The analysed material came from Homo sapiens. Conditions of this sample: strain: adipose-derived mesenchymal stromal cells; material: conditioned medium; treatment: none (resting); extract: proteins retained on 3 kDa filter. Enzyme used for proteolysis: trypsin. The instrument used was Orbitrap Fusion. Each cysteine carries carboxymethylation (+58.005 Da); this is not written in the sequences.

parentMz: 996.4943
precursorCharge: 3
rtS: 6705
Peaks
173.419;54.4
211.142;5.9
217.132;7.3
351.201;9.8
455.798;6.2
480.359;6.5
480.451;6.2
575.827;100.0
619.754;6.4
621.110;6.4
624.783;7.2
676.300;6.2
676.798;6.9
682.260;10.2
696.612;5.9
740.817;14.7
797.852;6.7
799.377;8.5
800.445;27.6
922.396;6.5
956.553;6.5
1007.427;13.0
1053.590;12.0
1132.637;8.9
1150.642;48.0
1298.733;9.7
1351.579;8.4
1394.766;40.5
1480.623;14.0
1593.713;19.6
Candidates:
#1 ACPSHQPDISSGLELPFPPGVPTLDNIK: 90%
Mods: only the fixed ones | Theoretical neutral mass: 2986.4746 Da | Precursor mass error: -4.5 ppm | Matched intensity: 73% | Bond coverage: 10 of 27 | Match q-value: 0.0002 | Taxon: Homo sapiens | Observed mass: 2986.461 Da | Order taken from the database: A1-Q6, P7-I9, S10-G12, P16-F17, G20-V21, P22-K28
Ions assigned:
575.827,y(11)^2
1150.642,y(11)
1394.766,y(13)
800.445,y(7)
1593.713,b(15)
740.817,b(14)^2
1480.623,b(14)
1007.427,b(9)
1053.590,y(10)
682.260,b(6)
351.201,internal PPGV
1132.637,y(11)-H2O
1351.579,b(13)
676.798,b(13)^2 13C
956.553,y(9)
619.754,b(12)^2
676.300,b(13)^2
211.142,internal LP